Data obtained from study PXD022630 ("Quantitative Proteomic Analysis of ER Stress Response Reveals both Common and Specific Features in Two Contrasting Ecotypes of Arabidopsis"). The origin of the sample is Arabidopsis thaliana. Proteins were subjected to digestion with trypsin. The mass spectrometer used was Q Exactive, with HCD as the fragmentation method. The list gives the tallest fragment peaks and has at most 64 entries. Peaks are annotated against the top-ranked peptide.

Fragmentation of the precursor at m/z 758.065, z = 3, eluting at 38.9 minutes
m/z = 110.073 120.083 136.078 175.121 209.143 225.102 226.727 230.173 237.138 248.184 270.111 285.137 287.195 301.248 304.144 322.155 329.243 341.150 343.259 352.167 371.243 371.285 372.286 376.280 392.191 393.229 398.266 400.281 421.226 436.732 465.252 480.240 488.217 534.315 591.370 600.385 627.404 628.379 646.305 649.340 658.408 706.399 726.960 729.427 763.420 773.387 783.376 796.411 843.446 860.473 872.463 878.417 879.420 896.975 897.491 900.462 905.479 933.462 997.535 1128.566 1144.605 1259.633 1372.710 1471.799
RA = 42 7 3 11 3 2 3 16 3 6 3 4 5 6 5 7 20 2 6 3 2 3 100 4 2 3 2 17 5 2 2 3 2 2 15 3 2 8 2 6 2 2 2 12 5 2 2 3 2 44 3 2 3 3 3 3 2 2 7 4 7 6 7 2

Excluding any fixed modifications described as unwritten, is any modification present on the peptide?
Yes, it bears a TMT 6/10/11-plex tag on the N-terminus and trioxidation on C2.

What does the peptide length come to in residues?
Peptide length = 18 residues.

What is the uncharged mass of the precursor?
2271.173 Da, where the mass equals 3 times (m/z − 1.00728).

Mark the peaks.
175.121 y1
591.370 y5
706.399 y6
763.420 y7
860.473 y8
997.535 y9
1144.605 y10
1259.633 y11
1372.710 y12
1471.799 y13
896.975 y16(2+)
329.243 b1
480.240 b2
900.462 b6
1128.566 b8
843.446 y8-NH3
796.411 y14-NH3(2+)
783.376 b5-H2O
392.191 b5-H2O(2+)
301.248 a1
872.463 a6
209.143 HV-CO internal
225.102 SH internal
237.138 HV internal
270.111 PGD internal
285.137 FH internal
304.144 PSH-H2O internal
322.155 PSH internal
341.150 PGDA internal
421.226 PSHV internal
465.252 HVLD internal
488.217 PGDAF internal
534.315 PSHVL internal
649.340 PSHVLD internal
110.073 imm. H
120.083 imm. F
230.173 intact tag
897.491 y16(2+) isotope

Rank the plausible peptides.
{"[TMT6plex]-VC[Trioxidation]PSHVLDFHPGDAFVVR": "90%"}

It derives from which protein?
Beta carbonic anhydrase 2, chloroplastic (BCA2, P42737), residues 167 to 184 (shared; other genes: 4).

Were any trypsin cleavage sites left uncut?
None.

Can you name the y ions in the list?
y1, y5, y6, y7, y8, y9, y10, y11, y12, y13 and y16.

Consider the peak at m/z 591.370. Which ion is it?
m/z 591.370 is y5: the last 5 residues (AFVVR), charge 1+.